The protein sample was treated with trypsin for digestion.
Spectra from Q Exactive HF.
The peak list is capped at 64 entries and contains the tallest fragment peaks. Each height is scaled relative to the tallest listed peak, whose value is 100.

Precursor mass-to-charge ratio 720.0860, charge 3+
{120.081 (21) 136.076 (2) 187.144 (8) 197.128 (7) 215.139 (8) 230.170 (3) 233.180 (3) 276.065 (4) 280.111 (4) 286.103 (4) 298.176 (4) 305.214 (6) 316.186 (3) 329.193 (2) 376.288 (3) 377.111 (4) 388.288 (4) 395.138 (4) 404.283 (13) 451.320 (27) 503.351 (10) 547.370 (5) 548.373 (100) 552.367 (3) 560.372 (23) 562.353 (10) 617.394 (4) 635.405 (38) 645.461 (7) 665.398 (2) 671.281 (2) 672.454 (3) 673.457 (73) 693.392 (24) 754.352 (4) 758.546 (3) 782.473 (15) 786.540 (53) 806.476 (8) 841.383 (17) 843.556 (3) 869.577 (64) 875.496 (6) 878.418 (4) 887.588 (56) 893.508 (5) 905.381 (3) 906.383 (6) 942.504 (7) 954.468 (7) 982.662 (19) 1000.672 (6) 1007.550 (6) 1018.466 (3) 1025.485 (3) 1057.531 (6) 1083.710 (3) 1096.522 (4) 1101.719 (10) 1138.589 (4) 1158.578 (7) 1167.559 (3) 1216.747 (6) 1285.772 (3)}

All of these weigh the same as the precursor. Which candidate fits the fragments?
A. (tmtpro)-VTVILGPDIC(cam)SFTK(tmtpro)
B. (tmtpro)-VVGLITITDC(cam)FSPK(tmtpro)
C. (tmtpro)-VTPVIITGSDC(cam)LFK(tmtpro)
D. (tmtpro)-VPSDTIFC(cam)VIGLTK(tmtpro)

The answer is B, (tmtpro)-VVGLITITDC(cam)FSPK(tmtpro).

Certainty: confident, 99%
Matched peaks: 548.373 (y2); 673.457 (b4); 869.577 (b6-H2O); 887.588 (b6); 786.540 (b5); 635.405 (y3); 451.320 (y1); 560.372 (b3); 120.081 (imm. F); 982.662 (b7-H2O); 782.473 (y4); 404.283 (b1); 503.351 (b2); 1101.719 (b8); 215.139 (int IT); 187.144 (int IT-CO); 1158.578 (y7); 197.128 (int IT-H2O); 942.504 (y5); 645.461 (a4); 1057.531 (y6); 1000.672 (b7); 305.214 (tag ion); 1216.747 (b9); 377.111 (int TDC(cam)); 276.065 (int DC(cam)); 395.138 (int C(cam)FS); 298.176 (int TIT-H2O); 617.394 (y3-H2O); 758.546 (a5); 1083.710 (b8-H2O); 316.186 (int TIT); 376.288 (a1)